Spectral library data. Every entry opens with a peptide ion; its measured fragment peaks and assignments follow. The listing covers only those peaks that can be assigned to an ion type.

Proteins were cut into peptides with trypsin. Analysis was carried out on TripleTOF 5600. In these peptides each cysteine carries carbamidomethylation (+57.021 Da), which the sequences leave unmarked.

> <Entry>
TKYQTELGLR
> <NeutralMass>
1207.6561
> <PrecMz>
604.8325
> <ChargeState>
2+
	Mz: 1208.665 y: 9999 annotation: p
	Mz: 979.516 y: 3222 annotation: y8
	Mz: 962.503 y: 252 annotation: y8-NH3
	Mz: 816.466 y: 1138 annotation: y7
	Mz: 799.429 y: 238 annotation: y7-NH3
	Mz: 798.450 y: 182 annotation: y7-H2O
	Mz: 688.406 y: 840 annotation: y6
	Mz: 595.829 y: 132 annotation: p-H2O^2
	Mz: 587.354 y: 167 annotation: y5
	Mz: 554.306 y: 173 annotation: y9^2
	Mz: 458.298 y: 290 annotation: y4
	Mz: 441.288 y: 124 annotation: y4-NH3
	Mz: 393.210 y: 377 annotation: b3
	Mz: 345.217 y: 131 annotation: y3
	Mz: 213.119 y: 219 annotation: b2-NH3
	Mz: 212.138 y: 112 annotation: b2-H2O
	Mz: 175.117 y: 272 annotation: y1
	Mz: 136.074 y: 166 annotation: imm Y
Chance of being right: 0.99

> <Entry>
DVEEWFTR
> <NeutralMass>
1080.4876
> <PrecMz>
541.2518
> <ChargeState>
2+
	Mz: 867.402 y: 8041 annotation: y6
	Mz: 850.385 y: 826 annotation: y6-NH3
	Mz: 738.360 y: 7719 annotation: y5
	Mz: 720.340 y: 1094 annotation: y5-H2O
	Mz: 609.311 y: 8461 annotation: y4
	Mz: 473.190 y: 2536 annotation: b4
	Mz: 423.239 y: 3737 annotation: y3
	Mz: 405.232 y: 724 annotation: y3-H2O
	Mz: 344.144 y: 2210 annotation: b3
	Mz: 316.132 y: 1087 annotation: int(EW)
	Mz: 276.170 y: 1811 annotation: y2
	Mz: 215.102 y: 4021 annotation: b2
	Mz: 187.108 y: 9999 annotation: a2
	Mz: 120.079 y: 1087 annotation: imm F
Chance of being right: 0.99

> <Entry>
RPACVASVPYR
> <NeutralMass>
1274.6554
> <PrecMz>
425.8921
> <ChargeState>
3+
	Mz: 742.380 y: 3913 annotation: b7
	Mz: 724.367 y: 4721 annotation: b7-H2O
	Mz: 692.379 y: 2805 annotation: y6
	Mz: 621.325 y: 4292 annotation: y5
	Mz: 584.302 y: 4721 annotation: b5
	Mz: 556.305 y: 4963 annotation: a5
	Mz: 534.310 y: 1288 annotation: y4
	Mz: 485.232 y: 6093 annotation: b4
	Mz: 435.240 y: 9999 annotation: y3
	Mz: 418.209 y: 3862 annotation: y3-NH3
	Mz: 417.232 y: 1295 annotation: y3-H2O
	Mz: 338.189 y: 3027 annotation: y2
	Mz: 328.177 y: 2261 annotation: b6^2
	Mz: 325.195 y: 2690 annotation: b3
	Mz: 321.152 y: 1716 annotation: y2-NH3
	Mz: 254.166 y: 2265 annotation: b2
	Mz: 237.136 y: 2384 annotation: b2-NH3
	Mz: 175.119 y: 2303 annotation: y1
	Mz: 136.076 y: 1716 annotation: imm Y
Chance of being right: 0.99